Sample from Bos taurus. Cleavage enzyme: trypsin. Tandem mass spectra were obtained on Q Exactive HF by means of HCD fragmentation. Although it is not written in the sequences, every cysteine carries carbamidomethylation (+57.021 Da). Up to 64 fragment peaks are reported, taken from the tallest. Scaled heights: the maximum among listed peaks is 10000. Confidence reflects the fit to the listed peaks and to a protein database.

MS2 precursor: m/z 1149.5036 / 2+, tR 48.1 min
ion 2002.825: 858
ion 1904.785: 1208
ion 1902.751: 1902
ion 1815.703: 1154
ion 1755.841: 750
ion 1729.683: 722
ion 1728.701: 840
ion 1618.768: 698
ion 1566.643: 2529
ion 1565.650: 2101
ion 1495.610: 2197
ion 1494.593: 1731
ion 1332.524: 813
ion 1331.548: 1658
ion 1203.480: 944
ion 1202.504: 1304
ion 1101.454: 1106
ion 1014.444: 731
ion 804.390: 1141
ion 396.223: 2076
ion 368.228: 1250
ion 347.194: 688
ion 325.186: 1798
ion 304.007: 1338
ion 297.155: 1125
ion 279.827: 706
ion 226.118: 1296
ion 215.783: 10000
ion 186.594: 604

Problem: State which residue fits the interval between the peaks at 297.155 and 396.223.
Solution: Between the peaks lies a gap of 99.068, matching valine (V), for which the residue mass is 99.068.

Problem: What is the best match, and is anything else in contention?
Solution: APQVSSYAYETSDQCYTAEK
Estimated confidence: strong

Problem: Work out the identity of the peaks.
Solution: 1566.643 -> y(13) isotope | 1565.650 -> y(13) | 396.223 -> b(4) | 1902.751 -> y(16) | 325.186 -> internal PQV | 1494.593 -> y(12) | 1331.548 -> y(11) | 1202.504 -> y(10) | 368.228 -> a(4) | 1815.703 -> y(15) | 804.390 -> b(8) | 297.155 -> b(3) | 1101.454 -> y(9) | 1728.701 -> y(14) | 347.194 -> y(3)